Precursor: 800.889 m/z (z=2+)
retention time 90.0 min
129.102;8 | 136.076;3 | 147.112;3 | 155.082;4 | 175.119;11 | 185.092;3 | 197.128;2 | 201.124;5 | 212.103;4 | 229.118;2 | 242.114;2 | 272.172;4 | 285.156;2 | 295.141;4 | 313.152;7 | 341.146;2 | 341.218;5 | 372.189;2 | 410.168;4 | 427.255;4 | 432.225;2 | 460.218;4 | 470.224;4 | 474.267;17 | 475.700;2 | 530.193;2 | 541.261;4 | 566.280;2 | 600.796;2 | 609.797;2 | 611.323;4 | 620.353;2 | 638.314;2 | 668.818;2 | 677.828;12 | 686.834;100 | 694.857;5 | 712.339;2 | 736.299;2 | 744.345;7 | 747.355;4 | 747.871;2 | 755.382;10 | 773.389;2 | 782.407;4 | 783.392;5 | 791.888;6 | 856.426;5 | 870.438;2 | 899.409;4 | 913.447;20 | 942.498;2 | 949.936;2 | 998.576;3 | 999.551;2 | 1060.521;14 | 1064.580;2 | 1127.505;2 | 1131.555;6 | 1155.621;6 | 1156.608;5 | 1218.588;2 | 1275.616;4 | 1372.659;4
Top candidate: LDPGSAFGTGSHPTTR (50%) / IDPGSAFGTGSHPTTR (50%)
Ion assignments, taking the likeliest candidate:
y1 +R: 175.119
y4 +PTT: 474.267
y5 +H: 611.323
y7 +GS: 755.382
y8 +T: 856.426
y9 +G: 913.447
y10 +F: 1060.521
y11 +A: 1131.555
y11^2: 566.280
y12 +S: 1218.588
y12^2: 609.797
y13 +G: 1275.616
y13^2: 638.314
y14 +P: 1372.659
y14^2: 686.834
y15^2 +D: 744.345
b2 +LD: 229.118
b5 +PGS: 470.224
b6 +A: 541.261
b12: 1127.505
y12-H2O^2: 600.796
y14-H2O^2: 677.828
a2: 201.124
precursor-H2O^2: 791.888
internal-PG: 155.082
internal-PGS: 242.114
internal-PGSA: 313.152
internal-PGSAF: 460.218

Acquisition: Sample conditions: organism: Synechococcus; treatment: cyanophage infection. The enzyme used for digestion was trypsin. Fragmentation was carried out by HCD, with Q Exactive as the instrument.